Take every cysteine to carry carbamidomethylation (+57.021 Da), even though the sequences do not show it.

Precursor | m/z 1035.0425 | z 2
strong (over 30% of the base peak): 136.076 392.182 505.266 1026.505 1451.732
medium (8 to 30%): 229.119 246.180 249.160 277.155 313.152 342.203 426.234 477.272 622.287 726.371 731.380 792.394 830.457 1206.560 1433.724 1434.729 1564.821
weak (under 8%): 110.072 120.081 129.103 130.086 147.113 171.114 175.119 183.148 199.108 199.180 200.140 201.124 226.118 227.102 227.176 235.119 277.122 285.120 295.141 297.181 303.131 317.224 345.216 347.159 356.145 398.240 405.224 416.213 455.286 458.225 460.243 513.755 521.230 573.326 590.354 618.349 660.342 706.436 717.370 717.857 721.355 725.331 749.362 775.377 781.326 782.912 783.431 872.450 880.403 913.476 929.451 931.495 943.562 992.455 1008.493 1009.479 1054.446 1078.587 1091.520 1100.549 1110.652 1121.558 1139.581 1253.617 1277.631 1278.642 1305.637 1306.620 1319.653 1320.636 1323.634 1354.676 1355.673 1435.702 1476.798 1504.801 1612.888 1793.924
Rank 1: YIDLLPTNLPHAVTCDVK, 0.99
Modified residues: only the fixed ones
Formula: C93H149N23O28S
Error: +2.0 ppm
From protein: Cytochrome P450 2C18 (CYP2C18, P33260)
Protein positions: 358-375
Measured neutral mass: 2068.070 Da
Stretches of unproven order: Y1-I2, T7-N8, T14-D16
Assignments: {"imm H": 110.072, "y(1)-H2O": 129.103, "y(1)-NH3": 130.086, "imm Y": 136.076, "y(1)": 147.113, "int(AV)": 171.114, "int(PT)": 199.108, "int(LL-CO)": 199.180, "int(VT)": 201.124, "int(LL)": 227.176, "int(ID)": 229.119, "int(PH)": 235.119, "y(2)": 246.180, "a(2)": 249.160, "b(2)": 277.155, "int(PTN-H2O)": 295.141, "int(PTN)": 313.152, "int(IDL)": 342.203, "b(3)": 392.182, "int(PHAV)": 405.224, "int(LPTN)": 426.234, "int(IDLL)": 455.286, "a(4)": 477.272, "b(4)": 505.266, "y(9)^2": 513.755, "a(5)": 590.354, "b(5)": 618.349, "y(5)": 622.287, "int(PTNLPH)": 660.342, "y(13)-H2O^2": 717.370, "y(13)-NH3^2": 717.857, "y(6)": 721.355, "y(13)^2": 726.371, "y(14)^2": 782.912, "y(7)": 792.394, "y(8)": 929.451, "y(9)-H2O": 1008.493, "y(9)-NH3": 1009.479, "y(9)": 1026.505, "y(10)": 1139.581, "y(12)": 1354.676, "y(12) iso1": 1355.673, "y(13)-H2O": 1433.724, "y(13)-H2O iso1": 1434.729, "y(13)": 1451.732, "y(14)": 1564.821}

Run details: The sample analysed here came from Homo sapiens. Recorded for this sample: material: liver tissue; method: LC-MS/MS, Q Exactive HF. The protease used was trypsin. Frag. method: HCD.